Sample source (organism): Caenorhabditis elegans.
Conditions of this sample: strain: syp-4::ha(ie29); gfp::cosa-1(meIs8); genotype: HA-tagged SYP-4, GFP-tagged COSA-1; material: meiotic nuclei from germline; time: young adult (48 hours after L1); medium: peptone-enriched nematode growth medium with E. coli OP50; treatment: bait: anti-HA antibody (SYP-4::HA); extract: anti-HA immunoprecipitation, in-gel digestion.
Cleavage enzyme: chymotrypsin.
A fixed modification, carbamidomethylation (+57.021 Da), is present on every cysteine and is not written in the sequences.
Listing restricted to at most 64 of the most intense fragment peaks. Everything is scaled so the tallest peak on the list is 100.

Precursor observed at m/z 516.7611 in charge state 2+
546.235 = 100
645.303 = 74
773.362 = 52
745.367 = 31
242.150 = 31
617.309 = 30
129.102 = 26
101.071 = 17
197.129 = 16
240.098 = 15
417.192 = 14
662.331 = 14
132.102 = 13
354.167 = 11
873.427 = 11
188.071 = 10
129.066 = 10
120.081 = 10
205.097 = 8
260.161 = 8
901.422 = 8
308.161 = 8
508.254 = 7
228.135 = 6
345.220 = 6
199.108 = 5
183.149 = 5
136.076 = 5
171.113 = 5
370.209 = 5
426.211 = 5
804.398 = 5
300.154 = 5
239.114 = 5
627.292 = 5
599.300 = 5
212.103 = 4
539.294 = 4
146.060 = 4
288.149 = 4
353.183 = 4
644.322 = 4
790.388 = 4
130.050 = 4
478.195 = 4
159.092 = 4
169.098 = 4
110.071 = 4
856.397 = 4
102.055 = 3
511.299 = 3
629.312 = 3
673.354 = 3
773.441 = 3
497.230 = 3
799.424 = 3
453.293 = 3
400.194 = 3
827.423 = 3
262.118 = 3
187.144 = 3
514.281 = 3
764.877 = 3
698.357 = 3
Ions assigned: 101.071 = imm(Q) | 102.055 = imm(E) | 132.102 = y1 | 228.135 = int(VQ) | 242.150 = y2-H2O | 260.161 = y2 | 288.149 = b2 | 370.209 = y3-H2O | 417.192 = b3 | 508.254 = precursor-NH3++ | 546.235 = b4 | 599.300 = y5-NH3 | 617.309 = a5 | 627.292 = b5-H2O | 645.303 = b5 | 745.367 = y6 | 773.362 = b6 | 873.427 = a7 | 901.422 = b7
ID: RMEEVQQL
Match confidence: 99%
Formula: C42H73N13O15S; Calculated monoisotopic mass: 1031.5070 Da; Mass error: +0.6 ppm; Matched intensity: 62%